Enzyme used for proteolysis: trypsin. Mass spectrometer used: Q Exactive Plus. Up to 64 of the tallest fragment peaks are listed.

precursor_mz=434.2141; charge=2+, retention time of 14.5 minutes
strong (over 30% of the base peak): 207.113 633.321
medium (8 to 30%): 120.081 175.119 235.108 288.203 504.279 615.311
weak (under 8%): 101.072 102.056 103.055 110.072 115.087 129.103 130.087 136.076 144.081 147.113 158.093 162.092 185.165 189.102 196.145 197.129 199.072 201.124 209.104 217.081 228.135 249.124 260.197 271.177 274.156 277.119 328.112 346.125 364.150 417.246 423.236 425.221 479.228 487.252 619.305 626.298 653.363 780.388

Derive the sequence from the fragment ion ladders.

The 2+ precursor ion, m/z 434.2141, has neutral mass 866.414 Da.

y series | from C-terminus | start H2O + H+ (19.018):
y1 175.119: +156.101 = R
y2 288.203: +113.084 = L/I
y3 417.246: +129.043 = E
y4 504.279: +87.033 = S
y5 633.321: +129.042 = E
y6 780.388: +147.067 = F
How far from the last y ion to MH+? 87.03 = S

Stepping through the b ions from the N-terminus, beginning from a proton (1.007):
b2 235.108: +234.101 = possibly A + Y, or F + S, or H + P
b3 364.150: +129.042 = E

The spectrum is assigned to SFESELR, calculated mass 866.413 Da. The mass differences alone cannot distinguish L from I.

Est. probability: 99%
Interpreted peaks: 102.056 immonium E, 120.081 immonium F, 158.093 y(1)-NH3, 175.119 y(1), 199.072 internal ES-H2O, 207.113 a(2), 217.081 internal ES, 235.108 b(2), 249.124 internal FE-CO, 271.177 y(2)-NH3, 277.119 internal FE, 288.203 y(2), 328.112 internal ESE-H2O, 346.125 internal ESE, 364.150 b(3), 417.246 y(3), 487.252 y(4)-NH3, 504.279 y(4), 615.311 y(5)-H2O, 633.321 y(5), 780.388 y(6)